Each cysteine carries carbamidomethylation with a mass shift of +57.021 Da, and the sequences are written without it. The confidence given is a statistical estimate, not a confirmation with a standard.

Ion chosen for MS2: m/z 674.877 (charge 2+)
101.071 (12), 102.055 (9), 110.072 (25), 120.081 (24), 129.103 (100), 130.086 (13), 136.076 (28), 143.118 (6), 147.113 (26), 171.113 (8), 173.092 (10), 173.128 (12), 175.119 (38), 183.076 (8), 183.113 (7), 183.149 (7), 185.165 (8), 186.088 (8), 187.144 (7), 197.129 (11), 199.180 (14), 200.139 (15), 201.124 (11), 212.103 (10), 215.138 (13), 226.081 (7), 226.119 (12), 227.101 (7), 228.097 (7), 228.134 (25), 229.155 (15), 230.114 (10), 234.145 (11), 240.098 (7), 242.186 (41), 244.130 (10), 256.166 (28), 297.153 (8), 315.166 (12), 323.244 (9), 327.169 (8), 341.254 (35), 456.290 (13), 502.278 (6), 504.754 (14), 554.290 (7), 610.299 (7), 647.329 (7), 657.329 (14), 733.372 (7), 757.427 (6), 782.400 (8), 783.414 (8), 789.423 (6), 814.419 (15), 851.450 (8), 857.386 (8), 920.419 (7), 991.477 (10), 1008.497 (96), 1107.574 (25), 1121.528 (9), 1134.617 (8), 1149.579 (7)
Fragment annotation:
147.11	y(1) +K
234.15	y(2) +S
782.40	y(7)
1008.50	y(9) +PE
504.75	y(9)^2
1107.57	y(10) +V
554.29	y(10)^2
242.19	b(2) +LK
341.25	b(3) +V
129.10	y(1)-18
130.09	y(1)-17
991.48	y(9)-17
323.24	b(3)-18
102.06	imm(E)
120.08	imm(F)
Leading candidate: LKVPENSSLFSK
Estimated confidence: 0.90
Other candidates: none found
PTMs: none
Chemical formula: C61H101N15O19
Calculated mass: 1347.7398 Da
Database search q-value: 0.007
Source protein: Serine/threonine kinase YeaG (VC_1872, Q9KQX5)
Location: 373-384
Precursor neutral mass: 1347.739 Da

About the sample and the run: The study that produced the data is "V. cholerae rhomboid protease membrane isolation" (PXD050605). The sample originates from Vibrio cholerae O1 biovar El Tor str. N16961. Experimental condition: strain: N16961; material: membrane fraction; fraction: gel band 10. Proteins were digested with trypsin. The instrument used was Orbitrap Fusion Lumos.